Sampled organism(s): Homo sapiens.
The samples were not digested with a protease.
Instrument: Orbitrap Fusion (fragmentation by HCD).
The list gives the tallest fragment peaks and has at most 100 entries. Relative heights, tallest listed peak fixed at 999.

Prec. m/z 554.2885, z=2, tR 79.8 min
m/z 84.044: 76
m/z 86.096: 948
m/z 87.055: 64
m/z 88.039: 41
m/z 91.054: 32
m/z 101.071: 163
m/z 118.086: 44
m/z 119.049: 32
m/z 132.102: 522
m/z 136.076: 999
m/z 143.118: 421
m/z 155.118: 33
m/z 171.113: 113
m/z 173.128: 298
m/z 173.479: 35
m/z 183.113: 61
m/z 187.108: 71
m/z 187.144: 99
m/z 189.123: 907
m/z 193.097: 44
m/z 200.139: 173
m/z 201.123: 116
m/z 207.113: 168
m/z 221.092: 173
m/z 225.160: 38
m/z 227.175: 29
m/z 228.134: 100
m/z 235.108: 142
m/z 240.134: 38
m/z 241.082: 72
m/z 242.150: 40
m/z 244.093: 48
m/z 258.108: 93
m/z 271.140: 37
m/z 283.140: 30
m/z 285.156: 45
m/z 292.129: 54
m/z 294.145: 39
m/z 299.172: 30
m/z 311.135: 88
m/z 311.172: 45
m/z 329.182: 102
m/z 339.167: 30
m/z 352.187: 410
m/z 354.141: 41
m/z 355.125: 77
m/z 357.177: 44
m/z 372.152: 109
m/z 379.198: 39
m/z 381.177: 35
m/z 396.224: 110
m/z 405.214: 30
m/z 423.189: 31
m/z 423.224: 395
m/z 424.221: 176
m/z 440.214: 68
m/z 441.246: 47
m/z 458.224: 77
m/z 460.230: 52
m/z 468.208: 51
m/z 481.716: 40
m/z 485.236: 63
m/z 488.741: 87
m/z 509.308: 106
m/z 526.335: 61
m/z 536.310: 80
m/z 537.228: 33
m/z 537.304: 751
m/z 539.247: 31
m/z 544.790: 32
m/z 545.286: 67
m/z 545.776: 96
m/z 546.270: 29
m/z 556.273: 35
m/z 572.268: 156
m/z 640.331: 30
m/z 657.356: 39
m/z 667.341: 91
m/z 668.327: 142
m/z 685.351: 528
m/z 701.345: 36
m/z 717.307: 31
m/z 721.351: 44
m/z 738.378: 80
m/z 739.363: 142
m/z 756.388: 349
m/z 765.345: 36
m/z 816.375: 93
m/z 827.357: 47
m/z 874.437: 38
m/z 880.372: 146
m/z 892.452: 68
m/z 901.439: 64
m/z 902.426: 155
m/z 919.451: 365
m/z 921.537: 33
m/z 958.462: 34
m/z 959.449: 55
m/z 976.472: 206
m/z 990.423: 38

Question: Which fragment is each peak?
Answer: y1 at 132.102 | y2 at 189.123 | y3 at 352.187 | y4 at 423.224 | y5 at 536.310 | b2 at 201.123 | b3 at 329.182 | b4 at 458.224 | b5 at 572.268 | b6 at 685.351 | b7 at 756.388 | b8 at 919.451 | b9 at 976.472 | y2-H2O at 171.113 | y4-H2O at 405.214 | b2-H2O at 183.113 | b3-H2O at 311.172 | b4-H2O at 440.214 | b6-H2O at 667.341 | b6-NH3 at 668.327 | b7-H2O at 738.378 | b7-NH3 at 739.363 | b8-H2O at 901.439 | b8-NH3 at 902.426 | b9-H2O at 958.462 | b9-NH3 at 959.449 | a2 at 173.128 | a6 at 657.356 | p-H2O 2+ at 545.286 | p-NH3 2+ at 545.776 | int. YG-CO at 193.097 | int. NI-CO at 200.139 | int. AY-CO at 207.113 | int. YG at 221.092 | int. NI at 228.134 | int. AY at 235.108 | int. LQ at 242.150 | int. EN at 244.093 | int. QE at 258.108 | int. AYG at 292.129 | int. NIA at 299.172 | int. ENI-H2O at 339.167 | int. QEN-H2O at 354.141 | int. ENI at 357.177 | int. QEN at 372.152 | int. LQEN at 485.236 | immonium E-H2O at 84.044 | immonium L/I at 86.096 | immonium N at 87.055 | immonium Q at 101.071 | immonium Y at 136.076

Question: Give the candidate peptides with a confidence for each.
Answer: SLQENIAYGL, probability 99%

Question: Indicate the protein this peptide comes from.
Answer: Antigen peptide transporter 1 (TAP1, Q03518), residues 594 to 603.

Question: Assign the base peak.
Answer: m/z 136.076 is due to immonium Y, that is, the immonium ion of tyrosine.

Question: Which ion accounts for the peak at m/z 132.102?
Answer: The ion y1 gives the peak at m/z 132.102; it corresponds to the last residue (L), charge 1+.

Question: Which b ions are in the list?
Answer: b2, b3, b4, b5, b6, b7, b8 and b9.